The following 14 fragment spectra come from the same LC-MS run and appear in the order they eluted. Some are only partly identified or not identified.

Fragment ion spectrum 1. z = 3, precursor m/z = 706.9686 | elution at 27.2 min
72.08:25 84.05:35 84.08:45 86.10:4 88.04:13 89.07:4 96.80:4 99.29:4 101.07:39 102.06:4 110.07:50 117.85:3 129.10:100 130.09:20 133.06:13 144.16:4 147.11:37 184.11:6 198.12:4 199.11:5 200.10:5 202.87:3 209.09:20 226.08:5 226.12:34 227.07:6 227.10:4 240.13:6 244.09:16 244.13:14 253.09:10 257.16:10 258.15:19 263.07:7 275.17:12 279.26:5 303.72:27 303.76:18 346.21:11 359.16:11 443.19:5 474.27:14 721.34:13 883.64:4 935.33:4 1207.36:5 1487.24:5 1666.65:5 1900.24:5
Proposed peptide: DKDM[+15.9949]TEDQVHDAEDQAQK (prob. 0.90)
Chemical formula: C83H131N25O38S
Mass error: +1.5 ppm
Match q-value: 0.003
Protein's organism: Fructobacillus tropaeoli
Peak identities: y1-H2O (129.10), immonium H (110.07), immonium K-NH3 (84.08), immonium Q (101.07), y1 (147.11), immonium E-H2O (84.05), b2-H2O (226.12), immonium V (72.08), y1-NH3 (130.09), y2-NH3 (258.15), b2 (244.13), y4 (474.27), a1 (88.04), y2 (275.17), y3 (346.21), b3 (359.16), y2-H2O (257.16), int DQAQ (443.19), b2-NH3 (227.10), immonium E (102.06)

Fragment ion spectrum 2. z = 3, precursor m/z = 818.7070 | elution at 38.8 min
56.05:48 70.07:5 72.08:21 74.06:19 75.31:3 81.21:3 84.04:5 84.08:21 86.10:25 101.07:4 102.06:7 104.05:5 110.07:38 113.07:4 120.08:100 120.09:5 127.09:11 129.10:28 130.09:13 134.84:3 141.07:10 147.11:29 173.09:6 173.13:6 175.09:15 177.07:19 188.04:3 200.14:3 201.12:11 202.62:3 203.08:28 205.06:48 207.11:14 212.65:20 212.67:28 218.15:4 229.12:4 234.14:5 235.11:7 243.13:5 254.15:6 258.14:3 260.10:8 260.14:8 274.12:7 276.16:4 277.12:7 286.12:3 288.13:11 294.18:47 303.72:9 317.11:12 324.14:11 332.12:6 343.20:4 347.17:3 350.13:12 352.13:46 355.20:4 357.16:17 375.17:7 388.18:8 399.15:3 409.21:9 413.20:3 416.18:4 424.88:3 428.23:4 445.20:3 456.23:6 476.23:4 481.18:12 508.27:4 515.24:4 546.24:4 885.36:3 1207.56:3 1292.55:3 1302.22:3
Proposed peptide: M[+15.9949]GFEVEAAHHEVAAGQHEVDFK (prob. 0.90)
Chemical formula: C107H156N30O35S
Mass error: -3.2 ppm
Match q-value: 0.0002
Protein's organism: Fructobacillus tropaeoli
Peak identities: immonium F (120.08), b2 (205.06), y2 (294.18), b3 (352.13), immonium H (110.07), y1 (147.11), y1-H2O (129.10), immonium V (72.08), immonium K-NH3 (84.08), a2 (177.07), y1(2+) (74.06), y1-NH3 (130.09), b4 (481.18), a3 (324.14), int EV-CO (201.12), b3-CH4SO (288.13), b2-CH4SO (141.07), y3 (409.21), int FE (277.12), immonium E (102.06), immonium M (104.05), immonium E-H2O (84.04), immonium Q (101.07), y4 (508.27), int EV (229.12)

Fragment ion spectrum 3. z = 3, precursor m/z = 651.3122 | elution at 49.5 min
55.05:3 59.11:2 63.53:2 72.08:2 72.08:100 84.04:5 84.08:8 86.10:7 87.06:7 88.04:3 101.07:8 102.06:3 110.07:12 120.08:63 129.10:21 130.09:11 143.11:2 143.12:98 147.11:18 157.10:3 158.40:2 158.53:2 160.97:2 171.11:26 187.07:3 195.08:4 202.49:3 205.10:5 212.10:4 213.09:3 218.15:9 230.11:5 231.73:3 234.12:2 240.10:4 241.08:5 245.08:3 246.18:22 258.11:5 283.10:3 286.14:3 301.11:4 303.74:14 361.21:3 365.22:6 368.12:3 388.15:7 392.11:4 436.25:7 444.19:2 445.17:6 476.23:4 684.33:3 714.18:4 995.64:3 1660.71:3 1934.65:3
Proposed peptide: AVDEM[+15.9949]VHQSFDAAVAFAK (prob. 0.90)
Chemical formula: C86H130N22O28S
Mass error: +0.1 ppm
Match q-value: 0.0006
Protein's organism: Fructobacillus tropaeoli
Peak identities: immonium V (72.08), a2 (143.12), immonium F (120.08), b2 (171.11), y1-H2O (129.10), y1 (147.11), immonium H (110.07), y1-NH3 (130.09), y2 (218.15), immonium K-NH3 (84.08), immonium Q (101.07), y4 (436.25), y3 (365.22), immonium E-H2O (84.04), int DAA (258.11), int DEM[+15.9949] (392.11), immonium E (102.06), int DE (245.08), immonium D (88.04), int DA (187.07), b3 (286.14)

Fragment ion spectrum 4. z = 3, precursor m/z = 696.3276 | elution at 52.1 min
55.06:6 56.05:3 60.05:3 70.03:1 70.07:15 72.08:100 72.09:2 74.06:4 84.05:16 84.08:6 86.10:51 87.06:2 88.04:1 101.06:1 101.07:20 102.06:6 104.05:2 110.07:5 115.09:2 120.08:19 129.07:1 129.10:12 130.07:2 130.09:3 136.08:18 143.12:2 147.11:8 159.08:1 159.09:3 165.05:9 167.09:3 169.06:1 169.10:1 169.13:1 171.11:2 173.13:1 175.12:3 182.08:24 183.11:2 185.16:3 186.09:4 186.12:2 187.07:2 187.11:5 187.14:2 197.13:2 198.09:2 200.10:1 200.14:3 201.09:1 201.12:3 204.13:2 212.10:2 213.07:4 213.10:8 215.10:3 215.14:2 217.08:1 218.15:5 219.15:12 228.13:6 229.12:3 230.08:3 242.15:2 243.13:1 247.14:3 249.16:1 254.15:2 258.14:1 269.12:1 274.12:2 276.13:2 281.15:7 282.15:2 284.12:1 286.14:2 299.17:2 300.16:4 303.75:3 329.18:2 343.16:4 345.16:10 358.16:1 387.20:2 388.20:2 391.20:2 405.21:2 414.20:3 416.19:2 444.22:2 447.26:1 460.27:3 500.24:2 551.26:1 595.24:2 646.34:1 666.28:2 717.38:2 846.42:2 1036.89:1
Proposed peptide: [-17.0265]-QGISM[+15.9949]HM[+15.9949]QTLVEAADLEAK (prob. 0.90)
Chemical formula: C87H143N23O32S2
Mass error: -4.8 ppm
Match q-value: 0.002
Peak identities: immonium V (72.08), immonium L/I (86.10), immonium Q (101.07), a1 (84.05), y1-H2O (129.10), y1 (147.11), immonium K-NH3 (84.08), immonium E (102.06), y2 (218.15), immonium H (110.07), y1(2+) (74.06), int VEA (300.16), y1-NH3 (130.09), y4 (460.27), y2-H2O (200.14), y2-NH3 (201.12), int VE (229.12), immonium S (60.05), immonium M (104.05), y7 (717.38), y3-H2O (329.18), a3 (254.15), int GI (171.11), int GI-CO (143.12), int AD (187.07), int TL-H2O (197.13), int TL (215.14), b3 (282.15), int TL-CO (187.14), y8 (846.42), y2-NH3(2+) (101.06), y6 (646.34), int EA (201.09), int GIS (258.14), immonium D (88.04), int DLE (358.16), b2 (169.06), int LE (243.13), int AD-CO (159.08)

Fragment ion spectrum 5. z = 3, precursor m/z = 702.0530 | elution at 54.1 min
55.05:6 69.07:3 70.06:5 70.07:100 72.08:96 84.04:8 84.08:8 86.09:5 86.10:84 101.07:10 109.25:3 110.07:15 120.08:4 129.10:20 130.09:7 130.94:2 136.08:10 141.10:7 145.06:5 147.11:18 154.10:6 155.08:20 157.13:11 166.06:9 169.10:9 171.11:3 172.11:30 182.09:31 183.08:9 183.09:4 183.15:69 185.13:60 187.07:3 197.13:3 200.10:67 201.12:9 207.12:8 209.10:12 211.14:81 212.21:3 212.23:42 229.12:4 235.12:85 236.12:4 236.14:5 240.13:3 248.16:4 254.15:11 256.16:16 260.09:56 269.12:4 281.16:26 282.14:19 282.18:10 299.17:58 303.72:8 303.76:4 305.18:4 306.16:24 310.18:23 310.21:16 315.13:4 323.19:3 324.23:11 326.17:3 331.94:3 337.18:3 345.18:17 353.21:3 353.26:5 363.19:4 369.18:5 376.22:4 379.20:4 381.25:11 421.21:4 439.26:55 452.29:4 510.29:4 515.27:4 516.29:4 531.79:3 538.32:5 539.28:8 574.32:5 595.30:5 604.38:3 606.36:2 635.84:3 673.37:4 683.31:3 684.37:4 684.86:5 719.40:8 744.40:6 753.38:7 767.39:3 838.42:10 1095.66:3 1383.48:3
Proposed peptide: QAVPLLDPHAPIVGTGVEYK (prob. 0.90)
Chemical formula: C97H154N24O28
Mass error: +0.3 ppm
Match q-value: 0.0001
Protein's organism: Fructobacillus tropaeoli
Peak identities: immonium P (70.07), immonium V (72.08), int PH (235.12), immonium L/I (86.10), int PL (211.14), int PL-CO (183.15), b2 (200.10), b3 (299.17), int PLLD (439.26), b2-H2O (182.09), a2 (172.11), b3-H2O (281.16), int PHA (306.16), y2 (310.18), y1-H2O (129.10), b3-NH3 (282.14), y1 (147.11), int VPL (310.21), immonium H (110.07), int HA (209.10), int PLL (324.23), int AVPL (381.25), int API (282.18), immonium Y (136.08), a1 (101.07), b2-NH3 (183.08), int LD-CO (201.12), int AP (169.10), b7-H2O (719.40), immonium K-NH3 (84.08), int PH-CO (207.12), immonium E-H2O (84.04), y7 (753.38), int AP-CO (141.10), y1-NH3 (130.09), y5 (595.30), y3-H2O (421.21), y13(2+) (684.37), int PHAPI (516.29), b4-NH3 (379.20), b2-H2O 13C (183.09), int LD (229.12), int PLLDPH (673.37), int VP (197.13), b6-H2O (604.38), int AV (171.11), y12(2+) (635.84), y10(2+) (531.79)

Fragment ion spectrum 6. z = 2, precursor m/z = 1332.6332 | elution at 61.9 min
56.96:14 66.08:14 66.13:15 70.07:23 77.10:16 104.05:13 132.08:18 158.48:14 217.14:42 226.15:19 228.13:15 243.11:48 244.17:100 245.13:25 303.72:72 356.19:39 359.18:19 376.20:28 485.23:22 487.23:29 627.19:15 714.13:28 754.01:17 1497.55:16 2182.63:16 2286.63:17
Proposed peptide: MLNQLEMPNSGLVEVDGYDISDPK (prob. 0.60)
Peak identities: y2 (244.17), a2 (217.14), int LNQ (356.19), b4 (487.23), b2 (245.13), immonium P (70.07), y2-H2O (226.15), b3 (359.18), immonium M (104.05)

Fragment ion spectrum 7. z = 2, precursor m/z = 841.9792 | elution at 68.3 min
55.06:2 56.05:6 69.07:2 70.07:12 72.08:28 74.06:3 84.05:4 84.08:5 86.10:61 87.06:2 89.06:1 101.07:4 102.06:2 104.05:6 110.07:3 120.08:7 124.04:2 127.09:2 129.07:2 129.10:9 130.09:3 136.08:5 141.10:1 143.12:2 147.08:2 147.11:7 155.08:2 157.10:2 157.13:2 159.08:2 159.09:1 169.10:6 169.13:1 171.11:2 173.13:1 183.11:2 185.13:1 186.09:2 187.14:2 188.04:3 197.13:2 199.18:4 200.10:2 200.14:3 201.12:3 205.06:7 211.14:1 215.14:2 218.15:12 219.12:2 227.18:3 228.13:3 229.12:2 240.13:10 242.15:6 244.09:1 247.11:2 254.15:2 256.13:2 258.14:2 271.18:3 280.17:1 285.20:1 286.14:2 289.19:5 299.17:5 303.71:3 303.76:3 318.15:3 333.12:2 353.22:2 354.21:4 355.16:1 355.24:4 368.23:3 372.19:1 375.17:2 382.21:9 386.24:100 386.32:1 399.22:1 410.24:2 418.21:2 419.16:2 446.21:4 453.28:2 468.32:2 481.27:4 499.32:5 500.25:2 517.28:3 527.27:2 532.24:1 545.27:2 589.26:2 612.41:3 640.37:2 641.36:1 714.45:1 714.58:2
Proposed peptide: AGLGM[+15.9949]VDGILQLIPAAK (prob. 0.99)
Chemical formula: C75H131N19O22S
Mass error: +0.1 ppm
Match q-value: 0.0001
Protein's organism: Fructobacillus tropaeoli
Peak identities: y4 (386.24), immonium L/I (86.10), immonium V (72.08), y2 (218.15), immonium P (70.07), int PAA (240.13), y1-H2O (129.10), b5-CH4SO (382.21), int GM[+15.9949] (205.06), y1 (147.11), int PA (169.10), immonium M (104.05), b3 (242.15), y5 (499.32), y3 (289.19), b4 (299.17), immonium K-NH3 (84.08), b6-CH4SO (481.27), int ILQ (355.24), a2 (101.07), int IL-CO (199.18), immonium Q-NH3 (84.05), b5 (446.21), y1-NH3 (130.09), y3-H2O (271.18), int GLG (228.13), a6 (517.28), y2-NH3 (201.12), y4-H2O (368.23), int LGM[+15.9949] (318.15), y2-H2O (200.14), int IL (227.18), y6 (612.41), int M[+15.9949]V-CO (219.12), int IPAA (353.22), a5 (418.21), int GL-CO (143.12), b2 (129.07), int GL (171.11), int GM[+15.9949]VD (419.16), int ILQL (468.32), int DGI (286.14), int GLGM[+15.9949] (375.17), int M[+15.9949]V (247.11), b6 (545.27), int PA-CO (141.10), int IP (211.14), int DGIL (399.22)

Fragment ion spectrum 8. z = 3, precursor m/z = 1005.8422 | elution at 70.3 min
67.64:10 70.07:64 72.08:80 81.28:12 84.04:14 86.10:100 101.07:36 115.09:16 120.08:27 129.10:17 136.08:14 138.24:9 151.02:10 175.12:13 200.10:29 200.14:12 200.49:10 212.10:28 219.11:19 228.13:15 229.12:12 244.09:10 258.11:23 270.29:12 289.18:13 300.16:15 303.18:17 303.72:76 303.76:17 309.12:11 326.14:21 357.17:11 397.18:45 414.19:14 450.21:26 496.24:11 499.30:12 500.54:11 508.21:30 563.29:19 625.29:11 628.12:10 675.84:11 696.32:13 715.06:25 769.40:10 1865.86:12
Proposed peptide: AADLDLNEAVFAVEPNNAVITDAVLM[+15.9949]QR (prob. 0.60)
Peak identities: immonium L/I (86.10), immonium V (72.08), immonium P (70.07), int PNNA (397.18), immonium Q (101.07), immonium F (120.08), y3 (450.21), b3 (258.11), int PNN (326.14), y4 (563.29), y2 (303.18), a2 (115.09), int ADL (300.16), immonium E-H2O (84.04), b7-NH3 (696.32), y1 (175.12), y4-CH4SO (499.30), int LNE (357.17)

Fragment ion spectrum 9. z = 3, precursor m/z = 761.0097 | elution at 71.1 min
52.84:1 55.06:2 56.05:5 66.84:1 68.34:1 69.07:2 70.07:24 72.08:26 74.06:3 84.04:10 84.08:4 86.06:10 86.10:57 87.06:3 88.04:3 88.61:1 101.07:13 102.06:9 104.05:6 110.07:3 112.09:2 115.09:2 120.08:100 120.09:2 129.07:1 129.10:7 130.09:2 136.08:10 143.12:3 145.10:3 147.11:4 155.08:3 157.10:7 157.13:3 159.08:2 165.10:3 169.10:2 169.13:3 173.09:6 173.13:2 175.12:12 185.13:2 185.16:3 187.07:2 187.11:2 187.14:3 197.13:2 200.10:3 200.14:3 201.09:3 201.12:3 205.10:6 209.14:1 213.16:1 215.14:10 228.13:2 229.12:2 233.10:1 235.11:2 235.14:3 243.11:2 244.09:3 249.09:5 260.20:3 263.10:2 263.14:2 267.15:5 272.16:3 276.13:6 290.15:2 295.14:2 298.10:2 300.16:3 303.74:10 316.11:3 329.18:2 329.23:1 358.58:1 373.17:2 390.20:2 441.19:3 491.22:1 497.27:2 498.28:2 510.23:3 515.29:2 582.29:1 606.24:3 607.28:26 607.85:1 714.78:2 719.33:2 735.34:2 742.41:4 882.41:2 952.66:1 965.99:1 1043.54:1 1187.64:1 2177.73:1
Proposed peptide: M[+15.9949]TLEDLAEADFFFQPGYDR (prob. 0.99)
Chemical formula: C103H145N23O34S
Mass error: +1.2 ppm
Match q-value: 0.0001
Peak identities: immonium F (120.08), immonium L/I (86.10), y5 (607.28), immonium P (70.07), immonium Q (101.07), y1 (175.12), int TL (215.14), immonium E-H2O (84.04), immonium Y (136.08), immonium E (102.06), int FQ (276.13), immonium M (104.05), int AE-CO (173.09), b2 (249.09), int DLA (300.16), immonium T (74.06), int TL-CO (187.14), immonium D (88.04), y4 (510.23), int EAD (316.11), int LA-CO (157.13), int DL-CO (201.12), b5 (606.24), int PG (155.08), int AE (201.09), int LA (185.13), y6 (735.34), y5-H2O(2+) (295.14), int EAD-H2O (298.10), int TL-H2O (197.13), y2 (290.15), y7 (882.41), int DF-CO (235.11), int AD-CO (159.08), int DF (263.10), int AD (187.07), int DL (229.12), b6 (719.33), immonium R-NH3 (112.09), b4 (491.22)

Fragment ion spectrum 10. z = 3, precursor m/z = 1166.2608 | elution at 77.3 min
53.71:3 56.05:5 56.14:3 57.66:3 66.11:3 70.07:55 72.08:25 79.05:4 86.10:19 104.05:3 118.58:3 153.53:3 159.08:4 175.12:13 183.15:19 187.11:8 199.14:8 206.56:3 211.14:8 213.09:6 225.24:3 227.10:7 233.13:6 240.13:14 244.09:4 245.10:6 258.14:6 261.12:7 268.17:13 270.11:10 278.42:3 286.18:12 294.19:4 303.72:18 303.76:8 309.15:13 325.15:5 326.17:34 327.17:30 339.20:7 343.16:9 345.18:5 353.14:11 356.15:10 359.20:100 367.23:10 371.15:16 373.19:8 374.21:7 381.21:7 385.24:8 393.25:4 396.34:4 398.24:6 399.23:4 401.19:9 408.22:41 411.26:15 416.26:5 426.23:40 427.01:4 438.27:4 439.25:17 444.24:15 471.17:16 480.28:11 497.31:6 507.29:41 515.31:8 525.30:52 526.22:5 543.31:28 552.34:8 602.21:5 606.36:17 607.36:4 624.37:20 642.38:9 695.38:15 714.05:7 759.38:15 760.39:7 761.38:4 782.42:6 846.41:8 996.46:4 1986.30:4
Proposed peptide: GTVSVVVPEEDMPYLPDGTPIDILLSPM[+15.9949]GVPSR (prob. 0.90)
Chemical formula: C155H250N36O51S2
Mass error: +2.5 ppm
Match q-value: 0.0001
Protein's organism: Fructobacillus tropaeoli
Peak identities: y3 (359.20), immonium P (70.07), b6-H2O (525.30), b5-H2O (426.23), int VPE (326.17), b4-H2O (327.17), b6 (543.31), immonium V (72.08), b7-H2O (624.37), immonium L/I (86.10), int LP-CO (183.15), int PIDI (439.25), int PDGT (371.15), int PEED (471.17), b5 (444.24), y7 (759.38), int LLSP (411.26), y7-CH4SO (695.38), b3-H2O (240.13), y1 (175.12), int VSV-H2O (268.17), int VSV (286.18), int PEE (356.15), int PDG (270.11), int PM[+15.9949]GV (401.19), b7 (642.38), int PIDIL (552.34), int LP (211.14), int VV (199.14), int VSVV (385.24), y8 (846.41), int VS (187.11), int PY (261.12), int PYL (374.21), int PE (227.10), b3 (258.14), int PM[+15.9949] (245.10), int PD (213.09), int PY-CO (233.13), y8-CH4SO (782.42), b4 (345.18), int PEEDM (602.21), b2 (159.08), immonium M (104.05)

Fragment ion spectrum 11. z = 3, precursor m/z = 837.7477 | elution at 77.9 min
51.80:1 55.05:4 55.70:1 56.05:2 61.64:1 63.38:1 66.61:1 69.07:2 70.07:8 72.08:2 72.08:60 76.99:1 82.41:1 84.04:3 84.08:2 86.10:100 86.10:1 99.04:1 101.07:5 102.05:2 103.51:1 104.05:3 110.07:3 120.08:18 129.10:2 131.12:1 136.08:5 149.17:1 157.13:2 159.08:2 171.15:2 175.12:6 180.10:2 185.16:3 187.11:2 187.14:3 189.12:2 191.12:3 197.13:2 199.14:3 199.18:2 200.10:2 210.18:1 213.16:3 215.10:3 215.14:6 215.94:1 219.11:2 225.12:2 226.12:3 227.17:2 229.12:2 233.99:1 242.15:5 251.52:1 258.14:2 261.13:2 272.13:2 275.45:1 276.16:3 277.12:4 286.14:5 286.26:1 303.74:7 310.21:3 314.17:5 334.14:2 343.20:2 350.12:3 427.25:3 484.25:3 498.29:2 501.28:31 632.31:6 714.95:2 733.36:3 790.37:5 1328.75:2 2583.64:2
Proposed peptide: IM[+15.9949]GM[+15.9949]VDGVLLVVDAFEGTMPQTR (prob. 0.90)
Chemical formula: C108H179N27O35S3
Mass error: -0.3 ppm
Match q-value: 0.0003
Protein's organism: Fructobacillus tropaeoli
Peak identities: immonium L/I (86.10), immonium V (72.08), y4 (501.28), immonium F (120.08), immonium P (70.07), y1 (175.12), y5 (632.31), int VDA (286.14), int VVD (314.17), immonium Q (101.07), y7 (790.37), int FE (277.12), int LVVD (427.25), int VL (213.16), int VD (215.10), immonium E-H2O (84.04), int VV (199.14), int VL-CO (185.16), int AF-CO (191.12), immonium M (104.05), y2 (276.16), y6 (733.36), int PQ (226.12), y4-NH3 (484.25), int VV-CO (171.15), b2-CH4SO (197.13), int GT (159.08), int VD-CO (187.11), b2 (261.13), int LL (227.17), immonium E (102.05), int AF (219.11), int LL-CO (199.18)

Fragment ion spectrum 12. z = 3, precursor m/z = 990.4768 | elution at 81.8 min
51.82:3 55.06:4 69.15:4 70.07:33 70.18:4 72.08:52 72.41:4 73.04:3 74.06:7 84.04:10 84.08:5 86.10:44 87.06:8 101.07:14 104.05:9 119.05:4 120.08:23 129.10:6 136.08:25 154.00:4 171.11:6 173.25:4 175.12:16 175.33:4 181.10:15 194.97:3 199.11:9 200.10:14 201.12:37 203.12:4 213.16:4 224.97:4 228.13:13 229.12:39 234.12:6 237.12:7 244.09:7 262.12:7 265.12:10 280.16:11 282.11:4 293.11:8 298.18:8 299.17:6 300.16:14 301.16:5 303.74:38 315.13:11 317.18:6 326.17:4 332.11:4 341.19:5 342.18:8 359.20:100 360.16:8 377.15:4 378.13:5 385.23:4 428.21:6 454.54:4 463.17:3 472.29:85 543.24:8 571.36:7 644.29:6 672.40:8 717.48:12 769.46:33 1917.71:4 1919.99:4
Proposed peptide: DLAQDTVEMVLNFDDTTYEPTVLPSR (prob. 0.90)
Chemical formula: C129H201N31O47S
Mass error: +2.5 ppm
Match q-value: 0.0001
Protein's organism: Fructobacillus tropaeoli
Peak identities: y3 (359.20), y4 (472.29), immonium V (72.08), immonium L/I (86.10), b2 (229.12), a2 (201.12), y7 (769.46), immonium P (70.07), immonium Y (136.08), immonium F (120.08), y1 (175.12), int PT-H2O (181.10), b3 (300.16), int AQ (200.10), immonium Q (101.07), y4-NH3(2+) (228.13), int AQD (315.13), int PTV-H2O (280.16), immonium E-H2O (84.04), int TY (265.12), int PT (199.11), immonium M (104.05), int PTV (298.18), int VEM (360.16), y6 (672.40), b5 (543.24), y3-NH3 (342.18), int YE (293.11), immonium N (87.06), int TY-CO (237.12), immonium T (74.06), int QD (244.09), int NF (262.12), y5 (571.36), b4 (428.21), int NF-CO (234.12), int PT-CO (171.11), b6 (644.29), y3-H2O (341.19), int FDD (378.13), int VL (213.16), int DDT (332.11), int NFD (377.15), y7(2+) (385.23)

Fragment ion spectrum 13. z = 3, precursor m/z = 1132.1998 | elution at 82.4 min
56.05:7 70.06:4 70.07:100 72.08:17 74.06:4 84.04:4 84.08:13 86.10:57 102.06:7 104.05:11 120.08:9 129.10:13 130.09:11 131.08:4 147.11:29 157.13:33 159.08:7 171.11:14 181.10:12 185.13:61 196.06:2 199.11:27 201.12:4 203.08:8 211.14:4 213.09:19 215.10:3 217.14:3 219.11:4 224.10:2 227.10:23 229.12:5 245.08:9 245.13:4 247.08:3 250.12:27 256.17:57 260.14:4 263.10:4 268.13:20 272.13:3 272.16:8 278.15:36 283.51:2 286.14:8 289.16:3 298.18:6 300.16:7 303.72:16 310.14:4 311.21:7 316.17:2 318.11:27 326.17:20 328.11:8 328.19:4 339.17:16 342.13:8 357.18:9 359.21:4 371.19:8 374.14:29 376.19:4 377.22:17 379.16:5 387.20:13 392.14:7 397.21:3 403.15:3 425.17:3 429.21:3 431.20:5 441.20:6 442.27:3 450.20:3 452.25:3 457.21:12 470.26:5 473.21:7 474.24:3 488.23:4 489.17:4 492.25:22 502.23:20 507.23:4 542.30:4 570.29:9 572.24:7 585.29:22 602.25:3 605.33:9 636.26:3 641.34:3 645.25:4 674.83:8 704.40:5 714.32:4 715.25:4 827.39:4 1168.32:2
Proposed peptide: ALAMDPDIMLFDEPTSALDPEM[+15.9949]VGDVLDVMK (prob. 0.85)
Chemical formula: C147H236N32O51S4
Mass error: +1.0 ppm
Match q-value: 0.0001
Protein's organism: Fructobacillus tropaeoli
Peak identities: immonium P (70.07), b2 (185.13), immonium L/I (86.10), b3 (256.17), y2 (278.15), a2 (157.13), y1 (147.11), int PEM[+15.9949] (374.14), int PT (199.11), int AMD (318.11), int EP (227.10), int PTSALD (585.29), y4 (492.25), int PTS-H2O (268.13), b5 (502.23), int PDI (326.17), int DP (213.09), immonium V (72.08), y3 (377.22), int PT-CO (171.11), y1-H2O (129.10), immonium K-NH3 (84.08), int PDIM (457.21), int PT-H2O (181.10), y1-NH3 (130.09), immonium M (104.05), y5 (605.33), int PDIML (570.29), immonium F (120.08), int PTSA (357.18), int DE (245.08), y12(2+) (674.83), int DPD (328.11), int SAL (272.16), int PTS (286.14), int AM (203.08), int VGDV (371.19), int DEP (342.13), immonium E (102.06), int PEM[+15.9949]V (473.21), int ALD (300.16), int SA (159.08), int FDE (392.14), int DPDI (441.20), y6 (704.40), int LAMD (431.20), int PTSAL (470.26), int DI (229.12), y3-H2O (359.21), int DVL (328.19), int FD (263.10), int DPEM[+15.9949] (489.17), int PEM[+15.9949]VGD (645.25), b8 (827.39), y2-H2O (260.14), int MLFD (507.23), int IM (245.13), y1(2+) (74.06), immonium E-H2O (84.04), b7 (714.32), int LFD (376.19), int DI-CO (201.12), int SA-CO (131.08), int IM-CO (217.14), y4-H2O (474.24), int MD (247.08), int DV (215.10), int LAM (316.17)

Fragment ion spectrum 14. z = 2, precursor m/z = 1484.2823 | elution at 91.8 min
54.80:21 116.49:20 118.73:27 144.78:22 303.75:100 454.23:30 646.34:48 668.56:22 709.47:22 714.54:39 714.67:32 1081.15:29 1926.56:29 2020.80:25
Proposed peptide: [-17.0265]-QIAASLGTAILASVMQSQINNNLPSDSLK (prob. 0.60)
Peak identities: y6 (646.34), b5 (454.23)

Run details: This sample is of Fructobacillus tropaeoli origin. Conditions of this sample: strain: CRL 2034; material: cell-free extract; medium: MRSf; time: 24 h growth; extract: size-exclusion chromatography selenium peak fraction, trypsin digest. The sample was digested using trypsin. MS/MS on Q Exactive HF, fragmentation by HCD.